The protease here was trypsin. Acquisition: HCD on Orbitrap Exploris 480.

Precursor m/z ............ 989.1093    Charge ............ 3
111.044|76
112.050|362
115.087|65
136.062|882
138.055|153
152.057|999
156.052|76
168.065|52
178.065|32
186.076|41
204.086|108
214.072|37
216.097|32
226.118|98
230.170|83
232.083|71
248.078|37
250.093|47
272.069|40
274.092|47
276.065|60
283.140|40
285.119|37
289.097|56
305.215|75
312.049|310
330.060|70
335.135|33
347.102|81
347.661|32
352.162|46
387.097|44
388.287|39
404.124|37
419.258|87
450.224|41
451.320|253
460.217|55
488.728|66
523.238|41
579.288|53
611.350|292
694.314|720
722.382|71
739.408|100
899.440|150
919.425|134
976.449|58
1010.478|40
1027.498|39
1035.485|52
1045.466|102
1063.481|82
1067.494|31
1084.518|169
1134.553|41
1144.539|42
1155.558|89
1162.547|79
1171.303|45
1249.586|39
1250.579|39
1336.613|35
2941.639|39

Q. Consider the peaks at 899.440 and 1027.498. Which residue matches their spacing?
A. Between the peaks lies a gap of 128.058, matching glutamine (Q), for which the residue mass is 128.059.

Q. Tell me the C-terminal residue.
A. K (lysine).

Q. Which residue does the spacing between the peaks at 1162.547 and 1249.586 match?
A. The peaks are 87.039 apart, matching serine (S) with residue mass 87.032.

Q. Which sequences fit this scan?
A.
1) [TMTpro]-NC[Carbamidomethyl]DPQGSVSSQC[Carbamidomethyl]DAAGQC[Carbamidomethyl]QC[Carbamidomethyl]K[TMTpro] - near certain, 99%

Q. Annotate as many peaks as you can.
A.
mz,ion
283.140,int. PQG
305.215,whole tag
347.102,int. C[Carbamidomethyl]DA
404.124,int. QC[Carbamidomethyl]D
419.258,b1
450.224,y4++
451.320,y1
579.288,b2
611.350,y2
694.314,b3
722.382,y3-NH3
739.408,y3
899.440,y4
919.425,b5
976.449,b6
1010.478,y5-NH3
1027.498,y5
1035.485,a7
1045.466,b7-H2O
1063.481,b7
1067.494,y6-NH3
1084.518,y6
1134.553,a8
1144.539,b8-H2O
1155.558,y7
1162.547,b8
1249.586,b9
1250.579,b9 13C
1336.613,b10

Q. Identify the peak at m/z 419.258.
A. Ion b1 is the peak at m/z 419.258: the first residue (N), charge 1+.

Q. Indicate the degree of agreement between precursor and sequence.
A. Against the calculated m/z of 989.1099, the error is -0.6 ppm.